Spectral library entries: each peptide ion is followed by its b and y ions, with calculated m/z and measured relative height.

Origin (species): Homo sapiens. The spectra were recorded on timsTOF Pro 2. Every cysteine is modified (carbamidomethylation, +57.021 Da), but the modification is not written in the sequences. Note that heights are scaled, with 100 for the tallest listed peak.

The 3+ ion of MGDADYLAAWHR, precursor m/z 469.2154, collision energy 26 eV
304.0962	11	b3
312.1779	20	y2
320.6693	4	y5++
458.7430	20	y7++
490.1602	20	b5
498.2572	42	y3
569.2943	47	y4
609.2885	18	y10++
637.7993	56	y11++
640.3314	100	y5
653.2236	26	b6
753.4155	25	y6
766.3076	21	b7
837.3447	22	b8
916.4788	22	y7
1031.5057	11	y8
1102.5428	9	y9

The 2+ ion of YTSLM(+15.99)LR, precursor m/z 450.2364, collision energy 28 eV
265.1183	15	b2
288.2030	29	y2
435.2384	16	y3
548.3225	18	y4
612.2698	42	b5
635.3545	100	y5
725.3538	16	b6
736.4022	75	y6

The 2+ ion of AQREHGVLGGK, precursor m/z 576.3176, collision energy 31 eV
204.1343	21	y2
261.1557	23	y3
356.2041	18	b3
374.2398	20	y4
473.3082	8	y5
485.2467	11	b4
530.3297	48	y6
622.3056	30	b5
667.3886	24	y7
679.3270	37	b6
778.3954	100	b7
796.4312	8	y8
891.4796	39	b8
948.5010	20	b9
952.5323	20	y9
1005.5225	4	b10

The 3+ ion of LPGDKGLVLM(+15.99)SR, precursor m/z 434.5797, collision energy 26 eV
211.1441	18	b2
262.1510	16	y2
311.1731	15	y5++
341.2001	25	b7++
409.1864	14	y3
447.2764	17	b9++
460.2733	16	y8++
520.7941	19	b10++
522.2704	19	y4
546.2975	22	y10++
568.3090	20	b6
594.8239	100	y11++
621.3389	31	y5
681.3930	23	b7
734.4229	3	y6
780.4614	7	b8
791.4444	15	y7
919.5394	20	y8
1034.5663	17	y9

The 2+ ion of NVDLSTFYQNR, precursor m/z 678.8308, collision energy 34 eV
214.1186	14	b2
289.1619	8	y2
329.1456	44	b3
417.2205	19	y3
442.2296	17	b4
529.2617	22	b5
580.2838	26	y4
630.3093	8	b6
727.3522	44	y5
777.3777	4	b7
828.3999	59	y6
915.4319	100	y7
940.4411	5	b8
1028.5160	22	y8
1143.5430	66	y9
1182.5426	11	b10
1242.6113	4	y10

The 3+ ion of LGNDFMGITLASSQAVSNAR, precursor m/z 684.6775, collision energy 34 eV
360.1990	22	y3
373.2012	15	y7++
400.1827	12	b4
447.2310	94	y4
460.2332	33	y9++
495.7518	23	y10++
546.2994	100	y5
547.2511	28	b5
602.8177	23	y12++
617.3365	59	y6
678.2916	24	b6
735.3130	23	b7
745.3951	47	y7
753.3907	22	y15++
832.4272	33	y8
848.3971	33	b8
884.4384	18	y17++
919.4592	31	y9
941.4598	14	y18++
949.4448	12	b9
990.4963	30	y10
1062.5288	4	b10
1103.5803	7	y11
1133.5659	4	b11
1204.6281	3	y12
1220.5980	17	b12
1435.6886	14	b14

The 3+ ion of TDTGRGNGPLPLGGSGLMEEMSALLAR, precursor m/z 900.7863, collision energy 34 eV
359.2401	54	y3
375.1510	49	b4
533.7675	66	b11++
543.3613	42	y5
575.7834	56	y10++
618.8202	83	b13++
630.3933	62	y6
632.3254	43	y11++
647.3309	89	b14++
660.8361	56	y12++
690.8469	56	b15++
702.3165	11	b7
759.3380	66	b8
761.3736	68	y15++
761.4338	47	y7
775.8997	64	b17++
866.4420	56	y17++
890.4764	24	y8
905.9412	66	b19++
969.4749	29	b10
970.4625	43	b20++
1000.0212	49	y20++
1019.5190	31	y9
1035.9828	100	b21++
1150.5594	78	y10
1171.5594	51	b24++
1228.1014	52	b25++
1263.6200	49	b26++
1320.6650	11	y12

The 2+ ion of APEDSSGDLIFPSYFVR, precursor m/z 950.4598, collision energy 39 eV
298.1397	88	b3
413.1667	23	b4
584.3191	68	y4
759.2792	55	b8
768.4039	100	y6
872.3632	53	b9
915.4723	28	y7
985.4473	48	b10
1028.5564	23	y8
1132.5157	51	b11
1141.6405	26	y9
1479.6638	25	b14
1487.7529	13	y13

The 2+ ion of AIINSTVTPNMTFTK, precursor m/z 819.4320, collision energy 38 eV
412.2554	78	b4
496.2766	54	y4
499.2875	83	b5
600.3351	13	b6
699.4036	46	b7
800.4512	31	b8
838.4128	89	y7
897.5040	67	b9
939.4604	100	y8
1038.5288	26	y9
1139.5765	29	y10
1226.6085	67	y11
1340.6515	84	y12

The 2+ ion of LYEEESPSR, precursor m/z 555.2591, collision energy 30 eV
262.1510	22	y2
277.1547	35	b2
359.2037	9	y3
406.1973	11	b3
446.2358	56	y4
535.2399	24	b4
575.2784	37	y5
664.2825	15	b5
704.3210	76	y6
751.3145	19	b6
833.3635	100	y7
996.4269	60	y8